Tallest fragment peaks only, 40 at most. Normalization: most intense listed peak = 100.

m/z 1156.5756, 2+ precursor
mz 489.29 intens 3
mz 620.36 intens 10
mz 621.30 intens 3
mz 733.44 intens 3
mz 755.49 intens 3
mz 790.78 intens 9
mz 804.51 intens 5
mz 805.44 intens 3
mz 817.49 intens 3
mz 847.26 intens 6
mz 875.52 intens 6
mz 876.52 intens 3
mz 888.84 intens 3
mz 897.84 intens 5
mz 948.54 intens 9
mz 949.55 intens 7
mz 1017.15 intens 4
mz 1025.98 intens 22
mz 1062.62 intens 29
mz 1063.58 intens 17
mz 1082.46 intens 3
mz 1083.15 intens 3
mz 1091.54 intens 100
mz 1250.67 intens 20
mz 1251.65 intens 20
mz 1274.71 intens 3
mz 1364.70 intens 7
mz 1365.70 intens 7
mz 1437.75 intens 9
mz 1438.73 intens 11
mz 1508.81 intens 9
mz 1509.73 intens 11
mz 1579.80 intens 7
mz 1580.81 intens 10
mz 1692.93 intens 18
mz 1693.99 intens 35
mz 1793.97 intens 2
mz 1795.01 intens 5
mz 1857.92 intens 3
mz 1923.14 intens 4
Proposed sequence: (+229.16)-LLTMEMNPDYAAITQQML (high)
PTMs: a TMT 6/10/11-plex tag on the N-terminus | Elemental formula: C98[13C]4H167N22[15N]O31S3 | Calculated mass: 2311.1465 Da | Error: -4.3 ppm | Matched intensity: 41% | Backbone bonds with an ion: 9 of 17 | Source protein: Catechol O-methyltransferase (Comt, P22734) | Organism: Rattus norvegicus | Neutral mass: 2311.137 Da | Cleavage: one end was not made by the enzyme | Residues the ladder does not order: L1-E5, P8-D9, Q15-L18
Annotation:
mz 489.29 intens 3 <none>
mz 620.36 intens 10 <y5>
mz 621.30 intens 3 <y5 isotope>
mz 733.44 intens 3 <y6>
mz 755.49 intens 3 <none>
mz 790.78 intens 9 <none>
mz 804.51 intens 5 <y7>
mz 805.44 intens 3 <y7 isotope>
mz 817.49 intens 3 <b5>
mz 847.26 intens 6 <none>
mz 875.52 intens 6 <y8>
mz 876.52 intens 3 <y8 isotope>
mz 888.84 intens 3 <none>
mz 897.84 intens 5 <none>
mz 948.54 intens 9 <b6>
mz 949.55 intens 7 <b6 isotope>
mz 1017.15 intens 4 <none>
mz 1025.98 intens 22 <none>
mz 1062.62 intens 29 <b7>
mz 1063.58 intens 17 <b7 isotope>
mz 1082.46 intens 3 <none>
mz 1083.15 intens 3 <none>
mz 1091.54 intens 100 <none>
mz 1250.67 intens 20 <y11>
mz 1251.65 intens 20 <none>
mz 1274.71 intens 3 <b9>
mz 1364.70 intens 7 <y12>
mz 1365.70 intens 7 <y12 isotope>
mz 1437.75 intens 9 <b10>
mz 1438.73 intens 11 <none>
mz 1508.81 intens 9 <b11>
mz 1509.73 intens 11 <none>
mz 1579.80 intens 7 <b12>
mz 1580.81 intens 10 <none>
mz 1692.93 intens 18 <b13>
mz 1693.99 intens 35 <none>
mz 1793.97 intens 2 <b14>
mz 1795.01 intens 5 <none>
mz 1857.92 intens 3 <none>
mz 1923.14 intens 4 <none>

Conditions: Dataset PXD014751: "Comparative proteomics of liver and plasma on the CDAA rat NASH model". This sample is of Rattus norvegicus origin. The sample: strain: Han Wistar (RjHan:WI); time: 12 weeks on diet; diet: CDAA and CSAA animals mixed in one TMT plex. The peptides result from digestion with trypsin. Fragmentation by CID; spectra measured on Orbitrap Fusion Lumos. MS2 resolution: low (0.5 m/z tolerance).